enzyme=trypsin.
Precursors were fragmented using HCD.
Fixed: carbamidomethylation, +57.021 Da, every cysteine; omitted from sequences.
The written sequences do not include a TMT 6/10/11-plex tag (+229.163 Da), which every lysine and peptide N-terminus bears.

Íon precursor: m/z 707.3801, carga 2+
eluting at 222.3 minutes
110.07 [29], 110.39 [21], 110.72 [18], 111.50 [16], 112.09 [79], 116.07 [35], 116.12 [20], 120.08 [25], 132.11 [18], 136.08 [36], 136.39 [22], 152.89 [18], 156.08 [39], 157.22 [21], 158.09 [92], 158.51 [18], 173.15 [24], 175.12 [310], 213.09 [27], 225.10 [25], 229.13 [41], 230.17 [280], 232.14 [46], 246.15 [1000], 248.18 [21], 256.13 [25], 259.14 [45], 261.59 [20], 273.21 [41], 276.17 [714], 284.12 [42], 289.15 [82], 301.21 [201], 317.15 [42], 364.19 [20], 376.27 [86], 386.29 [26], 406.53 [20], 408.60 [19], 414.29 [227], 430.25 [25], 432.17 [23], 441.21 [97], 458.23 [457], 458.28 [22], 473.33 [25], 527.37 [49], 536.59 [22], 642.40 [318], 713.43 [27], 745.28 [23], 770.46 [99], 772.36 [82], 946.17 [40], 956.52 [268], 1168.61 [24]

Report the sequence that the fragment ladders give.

The precursor m/z of 707.3801 at charge 2+ translates to a neutral mass of 1412.746 Da.

The y ions, taken from the C-terminus, build up from water plus a proton (19.018):
y1 175.12: +156.10 = R
y2 246.15: +71.03 = A
y4 458.23: +212.08 = a gap (could be D + P, in either order)
y? 772.36: +314.13 = a gap (could be Q + W, in either order)
The gap from the last y ion to the whole peptide (MH+) is 641.39, which corresponds to a stretch of undetermined residues

Reading from the N-terminal end, the b series starts at a proton (1.007):
b1 301.21: +300.20 = A with the terminal +229.16
b2 414.29: +113.08 = L/I
b3 527.37: +113.08 = L/I
b4 642.40: +115.03 = D
b5 713.43: +71.03 = A
b6 770.46: +57.03 = G
b? 956.52: +186.06 = a gap (could be W, or A + D, or E + G, in either order)
b? 1168.61: +212.09 = a gap (could be D + P, in either order)
From the last b ion up to MH+ less water: 227.13 = a gap (could be A + R, or L/I + N, or Q + V, in either order)

Result: ALLDAG{186.06}{212.09}AR, incomplete where a mass is shown. Each L may be isoleucine.

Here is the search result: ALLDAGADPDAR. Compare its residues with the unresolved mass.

AD weighs 186.064, for the gap of 186.06.
PD weighs 212.080, for the gap of 212.09.
Calculated mass 1412.746 Da; observed 1412.746 Da.

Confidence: 99%
Interpreted peaks: {"y2": 246.15, "y4": 458.23, "b4": 642.40, "y1": 175.12, "tag ion": 230.17, "b8": 956.52, "b2": 414.29, "b1": 301.21, "b6": 770.46, "y4-NH3": 441.21, "y1-NH3": 158.09, "y8": 772.36, "immonium R-NH3": 112.09, "b3": 527.37, "int ADP": 284.12, "a1": 273.21, "y2-NH3": 229.13, "int DP": 213.09, "b5": 713.43, "a2": 386.29, "b10": 1168.61}